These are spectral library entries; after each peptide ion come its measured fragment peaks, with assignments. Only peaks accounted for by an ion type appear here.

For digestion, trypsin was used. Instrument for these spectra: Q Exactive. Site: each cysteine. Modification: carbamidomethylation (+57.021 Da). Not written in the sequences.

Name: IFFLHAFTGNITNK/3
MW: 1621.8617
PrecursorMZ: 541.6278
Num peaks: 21
110.072 999 imm(H)
120.081 508 imm(F)
129.102 157 y1-H2O
147.113 55 y1
181.108 37 internal HA-CO
209.103 79 internal HA
233.165 252 a2
244.129 32 y2-NH3
251.150 57 internal LH
267.149 60 internal FF-CO
295.144 41 internal FF
362.203 76 y3
398.219 101 internal FLH
551.786 113 y10^2
646.353 42 y6
681.862 39 b12^2
747.399 37 y7
755.396 68 y13^2
894.466 56 y8
965.505 89 y9
1102.567 36 y10
Estimated confidence: almost certain, 99%